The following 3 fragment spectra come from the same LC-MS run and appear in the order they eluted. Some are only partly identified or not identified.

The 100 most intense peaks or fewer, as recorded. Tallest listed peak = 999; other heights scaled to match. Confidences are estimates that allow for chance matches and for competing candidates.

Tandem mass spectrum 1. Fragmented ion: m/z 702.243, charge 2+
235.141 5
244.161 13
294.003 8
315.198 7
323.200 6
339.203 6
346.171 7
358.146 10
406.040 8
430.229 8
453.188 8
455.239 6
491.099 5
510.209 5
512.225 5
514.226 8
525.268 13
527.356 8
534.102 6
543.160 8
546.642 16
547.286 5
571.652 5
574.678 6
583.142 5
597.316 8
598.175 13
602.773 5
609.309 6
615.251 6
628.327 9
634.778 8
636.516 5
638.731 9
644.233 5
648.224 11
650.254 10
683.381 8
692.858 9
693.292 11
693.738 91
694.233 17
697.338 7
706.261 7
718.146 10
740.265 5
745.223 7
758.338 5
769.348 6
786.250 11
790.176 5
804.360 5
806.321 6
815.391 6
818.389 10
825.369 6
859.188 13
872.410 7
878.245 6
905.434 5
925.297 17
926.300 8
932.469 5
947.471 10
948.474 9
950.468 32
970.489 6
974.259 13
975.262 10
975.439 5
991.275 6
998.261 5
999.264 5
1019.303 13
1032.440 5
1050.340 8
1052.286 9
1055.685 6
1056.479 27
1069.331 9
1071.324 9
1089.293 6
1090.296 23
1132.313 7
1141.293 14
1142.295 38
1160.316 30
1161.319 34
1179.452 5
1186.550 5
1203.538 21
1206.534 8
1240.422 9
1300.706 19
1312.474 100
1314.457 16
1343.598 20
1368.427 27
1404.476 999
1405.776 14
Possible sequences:
1. YVGC(cam)YYDDAPK with an iron(III) ion in place of three protons (+52.911 Da); the site is not settled, very low, 25%
Assigned peaks: a2 (235.141), y2 (244.161), y3 (315.198), y4 (430.229), y5 (598.175), precursor-NH3(2+) (693.738), b6 (806.321), b7 (974.259), b7 isotope (975.262), b8 (1089.293), b9-H2O (1142.295), b9 (1160.316), b9 isotope (1161.319), y10 (1240.422)

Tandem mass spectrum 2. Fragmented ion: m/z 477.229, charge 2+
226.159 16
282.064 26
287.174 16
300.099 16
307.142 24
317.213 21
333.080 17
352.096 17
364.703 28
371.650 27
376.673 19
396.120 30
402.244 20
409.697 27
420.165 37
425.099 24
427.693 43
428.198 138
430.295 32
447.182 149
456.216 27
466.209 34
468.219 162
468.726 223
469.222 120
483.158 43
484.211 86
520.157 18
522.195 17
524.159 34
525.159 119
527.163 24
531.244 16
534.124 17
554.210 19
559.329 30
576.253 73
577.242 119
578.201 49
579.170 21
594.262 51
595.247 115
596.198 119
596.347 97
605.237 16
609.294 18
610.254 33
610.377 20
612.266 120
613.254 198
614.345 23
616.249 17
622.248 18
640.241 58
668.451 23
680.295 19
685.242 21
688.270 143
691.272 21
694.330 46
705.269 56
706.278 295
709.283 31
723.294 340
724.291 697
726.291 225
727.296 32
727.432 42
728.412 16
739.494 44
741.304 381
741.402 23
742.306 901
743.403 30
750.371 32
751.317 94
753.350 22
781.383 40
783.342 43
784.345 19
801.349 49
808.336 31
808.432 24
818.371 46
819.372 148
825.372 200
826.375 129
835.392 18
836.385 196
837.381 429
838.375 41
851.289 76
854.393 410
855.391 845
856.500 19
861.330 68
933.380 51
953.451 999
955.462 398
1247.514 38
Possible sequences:
1. VLEELLGK with an iron(III) ion in place of three protons (+52.911 Da) (unlocalised), fairly high, 90%
Protein's organism: Periconia digitata
Assigned peaks: y3 (317.213), y7(2+) (427.693), y4 (430.295), precursor-H2O(2+) (468.219), precursor-NH3(2+) (468.726), b4 (524.159), y5 (612.266), y6-H2O (723.294), y6 (741.304), y7-H2O (836.385), y7 (854.393), precursor (953.451)

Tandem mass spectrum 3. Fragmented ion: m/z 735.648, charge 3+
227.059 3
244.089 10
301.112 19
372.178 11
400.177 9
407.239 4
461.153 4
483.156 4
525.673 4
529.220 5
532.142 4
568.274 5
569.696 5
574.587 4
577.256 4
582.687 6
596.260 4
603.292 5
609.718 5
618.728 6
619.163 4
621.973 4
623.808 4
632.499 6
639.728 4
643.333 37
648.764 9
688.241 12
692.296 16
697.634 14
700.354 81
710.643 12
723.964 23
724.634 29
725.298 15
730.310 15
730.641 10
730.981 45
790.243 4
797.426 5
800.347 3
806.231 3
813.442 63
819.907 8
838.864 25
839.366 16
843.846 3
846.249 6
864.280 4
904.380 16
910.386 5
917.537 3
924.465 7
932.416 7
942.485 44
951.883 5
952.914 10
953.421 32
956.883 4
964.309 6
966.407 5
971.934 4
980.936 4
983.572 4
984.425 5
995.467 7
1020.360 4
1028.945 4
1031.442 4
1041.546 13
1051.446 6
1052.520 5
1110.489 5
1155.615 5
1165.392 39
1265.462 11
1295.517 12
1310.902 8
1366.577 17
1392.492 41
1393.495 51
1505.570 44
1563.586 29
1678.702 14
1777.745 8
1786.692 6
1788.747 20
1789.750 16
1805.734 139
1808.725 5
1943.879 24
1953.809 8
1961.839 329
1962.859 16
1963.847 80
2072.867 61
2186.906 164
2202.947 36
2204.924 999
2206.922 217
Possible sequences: no peptide assigned

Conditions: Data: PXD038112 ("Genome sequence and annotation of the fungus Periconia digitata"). The material is from Periconia digitata. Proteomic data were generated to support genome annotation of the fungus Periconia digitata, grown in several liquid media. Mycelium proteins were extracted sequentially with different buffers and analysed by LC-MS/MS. Cleavage enzyme: trypsin. Instrument for these spectra: timsTOF Pro.